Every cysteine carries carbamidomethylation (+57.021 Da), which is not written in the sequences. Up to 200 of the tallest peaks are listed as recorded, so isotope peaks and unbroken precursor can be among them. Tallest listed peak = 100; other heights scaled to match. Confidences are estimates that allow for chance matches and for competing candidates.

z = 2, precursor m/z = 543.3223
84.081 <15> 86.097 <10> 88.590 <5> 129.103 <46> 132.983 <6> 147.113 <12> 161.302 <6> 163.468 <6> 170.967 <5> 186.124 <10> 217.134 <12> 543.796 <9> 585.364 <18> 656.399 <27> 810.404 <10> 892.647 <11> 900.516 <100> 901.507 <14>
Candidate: GKPFAPLVEK, 90%
PTMs: none | Precursor mass error: +1.8 ppm | Share of listed intensity explained: 74% | Backbone bonds with an ion: 4 of 9 | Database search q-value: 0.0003 | Measured neutral mass: 1084.630 Da
Identified fragments: 900.516 y8, 129.103 y1-H2O, 656.399 y6, 585.364 y5, 84.081 imm. K-NH3, 147.113 y1, 86.097 imm. L/I, 186.124 b2

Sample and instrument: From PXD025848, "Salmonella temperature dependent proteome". Organism: Salmonella enterica subsp. enterica serovar Typhimurium str. 14028S. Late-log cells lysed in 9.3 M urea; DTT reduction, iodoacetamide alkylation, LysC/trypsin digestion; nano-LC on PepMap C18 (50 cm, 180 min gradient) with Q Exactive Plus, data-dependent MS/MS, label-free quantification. Sample conditions: strain: 14028s (NCTC 12023); genotype: wild type; material: whole cell lysate; treatment: growth temperature 20 °C; medium: LB medium. The digesting enzyme was trypsin.